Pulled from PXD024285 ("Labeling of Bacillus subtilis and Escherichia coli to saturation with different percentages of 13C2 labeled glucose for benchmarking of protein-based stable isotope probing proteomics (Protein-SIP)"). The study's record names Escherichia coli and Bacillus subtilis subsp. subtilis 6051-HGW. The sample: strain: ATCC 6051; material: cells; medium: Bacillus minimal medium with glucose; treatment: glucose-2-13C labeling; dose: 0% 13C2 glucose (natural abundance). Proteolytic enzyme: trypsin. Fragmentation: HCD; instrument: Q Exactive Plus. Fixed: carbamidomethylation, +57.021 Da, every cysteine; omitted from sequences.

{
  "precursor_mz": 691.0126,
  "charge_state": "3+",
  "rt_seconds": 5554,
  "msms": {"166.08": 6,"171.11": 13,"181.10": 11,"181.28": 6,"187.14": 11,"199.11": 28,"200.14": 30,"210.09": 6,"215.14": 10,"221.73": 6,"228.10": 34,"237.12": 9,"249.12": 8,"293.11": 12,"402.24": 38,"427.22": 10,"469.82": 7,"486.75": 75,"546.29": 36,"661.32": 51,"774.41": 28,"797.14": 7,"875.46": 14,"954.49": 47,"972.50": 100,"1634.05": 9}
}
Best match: GSTITYEFTVPTLDGSPSAK (fairly high, 90%)
PTMs: none
Molecular formula: C92H143N21O33
Precursor error: +0.1 ppm
Intensity explained: 91%
Backbone bonds with an ion: 6 of 19
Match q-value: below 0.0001
Protein match: Uncharacterized protein YoeB (yoeB, O34841)
Protein positions: 141-160
Observed mass: 2070.016 Da
Residues whose order the peaks leave open: G1-V10, G15-S16, P17-K20
Fragment matches:
171.11,int(PT-CO)
181.10,int(PT-H2O)
187.14,int(TI-CO)
199.11,int(PT)
200.14,y2-H2O
215.14,int(TI)
228.10,b3-H2O
249.12,int(FT)
293.11,int(YE)
402.24,y4
427.22,int(PTLD)
486.75,y10^2
546.29,y6
661.32,y7
774.41,y8
875.46,y9
954.49,y10-H2O
972.50,y10